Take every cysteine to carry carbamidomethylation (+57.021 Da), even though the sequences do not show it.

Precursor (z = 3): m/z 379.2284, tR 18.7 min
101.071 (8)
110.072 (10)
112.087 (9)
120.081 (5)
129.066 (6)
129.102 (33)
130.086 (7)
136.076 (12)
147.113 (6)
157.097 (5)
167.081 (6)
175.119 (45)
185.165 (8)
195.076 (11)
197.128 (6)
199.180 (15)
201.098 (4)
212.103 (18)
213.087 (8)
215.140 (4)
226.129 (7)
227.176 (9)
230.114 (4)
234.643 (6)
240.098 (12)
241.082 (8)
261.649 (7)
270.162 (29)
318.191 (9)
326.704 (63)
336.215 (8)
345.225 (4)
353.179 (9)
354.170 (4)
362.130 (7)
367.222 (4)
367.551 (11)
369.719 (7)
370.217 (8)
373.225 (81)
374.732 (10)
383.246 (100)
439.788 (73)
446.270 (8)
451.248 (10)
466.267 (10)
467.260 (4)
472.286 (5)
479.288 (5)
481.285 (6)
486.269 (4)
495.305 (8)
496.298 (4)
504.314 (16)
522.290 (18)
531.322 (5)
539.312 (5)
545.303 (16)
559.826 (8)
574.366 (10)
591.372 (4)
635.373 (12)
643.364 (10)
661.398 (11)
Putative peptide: QEILLAHRR
Confidence: 99%
Could also be: none in contention
Modified residues: none
Elemental formula: C49H86N18O13
Precursor mass error: +1.1 ppm
Matched intensity: 68%
Observed mass: 1134.663 Da
Stretches of unproven order: H7-R8
Fragment assignments: a1 (101.071), Imm-H (110.072), Imm-R-NH3 (112.087), y1 (175.119), internal IL-CO (199.180), y3-NH3++ (226.129), internal IL (227.176), a2 (230.114), y3++ (234.643), b2-H2O (240.098), b2-NH3 (241.082), y4-NH3++ (261.649), y4++ (270.162), y5-NH3++ (318.191), y5++ (326.704), b3-H2O (353.179), b3-NH3 (354.170), p-H2O+++ (373.225), y6-NH3++ (374.732), y6++ (383.246), y7++ (439.788), y3-NH3 (451.248), b4-H2O (466.267), b8++ (481.285), y8-H2O++ (495.305), y8++ (504.314), y4-NH3 (522.290), y4 (539.312), y5-NH3 (635.373)

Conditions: The sample: run type: standard; material: synthetic tryptic peptide pool. Mass spectrometer: Orbitrap Fusion ETD. Fragmentation method: HCD. No biological sample was used; the peptides were synthesised.